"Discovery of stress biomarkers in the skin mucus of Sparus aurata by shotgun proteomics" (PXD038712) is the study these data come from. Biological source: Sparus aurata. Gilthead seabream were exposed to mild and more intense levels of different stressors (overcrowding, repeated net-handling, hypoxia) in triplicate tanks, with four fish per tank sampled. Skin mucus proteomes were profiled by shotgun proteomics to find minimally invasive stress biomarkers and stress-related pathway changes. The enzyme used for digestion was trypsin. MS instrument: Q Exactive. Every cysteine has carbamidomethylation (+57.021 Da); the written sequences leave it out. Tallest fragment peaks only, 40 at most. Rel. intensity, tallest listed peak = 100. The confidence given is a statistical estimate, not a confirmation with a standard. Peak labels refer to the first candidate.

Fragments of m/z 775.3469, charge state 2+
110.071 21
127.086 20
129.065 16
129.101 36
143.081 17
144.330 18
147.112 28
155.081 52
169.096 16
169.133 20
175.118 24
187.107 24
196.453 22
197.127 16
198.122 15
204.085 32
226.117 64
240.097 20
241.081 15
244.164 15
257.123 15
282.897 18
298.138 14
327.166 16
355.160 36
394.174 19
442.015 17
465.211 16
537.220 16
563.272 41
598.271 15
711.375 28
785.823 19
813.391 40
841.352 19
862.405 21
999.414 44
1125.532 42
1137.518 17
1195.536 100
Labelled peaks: 147.112 y1 | 841.352 y7 | 999.414 y9 | 1195.536 y11 | 598.271 y11^2 | 155.081 b2 | 226.117 b3 | 355.160 b4 | 129.101 y1-H2O | 127.086 a2 | 198.122 a3 | 327.166 a4 | 298.138 int. PAE
Putative peptide: GPAEPVSACSSCVTK
Certainty: 0.90
PTMs: only the fixed ones; Molecular formula: C62H104N18O24S2; Theoretical neutral mass: 1548.6912 Da; Precursor mass error: -7.7 ppm; Explained intensity: 44%; Taxon: Sparus aurata; Order not fixed by the main ion series: G1-P2, P5-V6, S7-A8, C9-T14